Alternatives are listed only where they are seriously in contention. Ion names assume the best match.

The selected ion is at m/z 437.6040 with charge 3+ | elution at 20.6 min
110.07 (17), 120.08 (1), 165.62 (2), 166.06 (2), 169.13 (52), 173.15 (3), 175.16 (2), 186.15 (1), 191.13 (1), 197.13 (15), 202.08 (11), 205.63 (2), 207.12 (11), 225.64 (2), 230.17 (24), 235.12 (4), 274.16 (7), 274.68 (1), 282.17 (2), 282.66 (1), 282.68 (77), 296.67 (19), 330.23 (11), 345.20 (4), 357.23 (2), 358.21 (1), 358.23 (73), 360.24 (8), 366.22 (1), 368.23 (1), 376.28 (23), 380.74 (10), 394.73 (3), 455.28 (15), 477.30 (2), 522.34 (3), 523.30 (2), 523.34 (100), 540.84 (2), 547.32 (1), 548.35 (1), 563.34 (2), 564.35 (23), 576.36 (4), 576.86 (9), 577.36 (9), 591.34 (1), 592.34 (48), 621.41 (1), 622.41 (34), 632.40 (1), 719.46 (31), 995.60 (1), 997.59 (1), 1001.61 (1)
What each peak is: y1 +K(tmt) = 376.28, y2 +F = 523.34, y3 +V = 622.41, y4 +P = 719.46, y4(2+) = 360.24, b1 +(tmt)-Q = 358.23, b2 +P = 455.28, b3 +H = 592.34, b3(2+) = 296.67, b4(2+) +P = 345.20, b5(2+) +V = 394.73, a1 = 330.23, a3 = 564.35, internal-PV-CO = 169.13, internal-PV = 197.13, internal-PH-CO = 207.12, internal-PH = 235.12, imm(H) = 110.07, imm(F) = 120.08, whole tag = 230.17
Rank 1: (tmt)-QPHPVFK(tmt) (prob. 99%)
Error: -0.8 ppm
Matched intensity: 75%
Backbone bonds with an ion: 6 of 6
Residues whose order the peaks leave open: none

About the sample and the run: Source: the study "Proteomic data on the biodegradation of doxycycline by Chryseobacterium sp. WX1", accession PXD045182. Organism: Chryseobacterium sp. P567. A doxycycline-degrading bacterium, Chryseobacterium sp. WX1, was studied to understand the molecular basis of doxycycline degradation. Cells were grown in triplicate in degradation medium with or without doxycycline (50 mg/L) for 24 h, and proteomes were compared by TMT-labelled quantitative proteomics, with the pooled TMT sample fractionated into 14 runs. Sample conditions: strain: WX1; material: cells; time: 24 h; medium: doxycycline degradation medium. Peptides were generated by digestion with trypsin. Instrument = Orbitrap Exploris 480; fragmentation = HCD.